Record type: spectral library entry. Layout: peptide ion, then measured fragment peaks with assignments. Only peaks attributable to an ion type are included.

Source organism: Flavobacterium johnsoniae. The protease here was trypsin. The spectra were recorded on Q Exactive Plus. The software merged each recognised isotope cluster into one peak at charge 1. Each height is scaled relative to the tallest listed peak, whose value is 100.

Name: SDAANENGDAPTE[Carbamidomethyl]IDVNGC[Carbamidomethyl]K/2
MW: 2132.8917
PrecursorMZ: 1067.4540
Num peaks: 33
203.07 4 b2
244.09 5 internal NE
274.10 14 b3
307.14 3 y2
345.14 5 b4
358.13 3 internal NEN
364.16 10 y3
442.16 7 b5-NH3
459.18 4 b5
461.18 3 y4-NH3
478.21 22 y4
571.20 7 b6-NH3
577.28 13 y5
588.23 9 b6
613.28 3 internal PTE[Carbamidomethyl]ID
685.24 3 b7-NH3
692.30 40 y6
805.39 16 y7
857.29 4 b9-NH3
874.32 4 b9
928.33 7 b10-NH3
945.35 4 b10
991.45 8 y8
1092.49 5 y9
1172.53 6 y10-NH3
1189.55 100 y10
1260.59 37 y11
1375.61 10 y12
1432.63 28 y13
1529.66 5 y14-NH3
1546.68 27 y14
1675.73 5 y15
1789.76 3 y16
Chance of being right: 0.90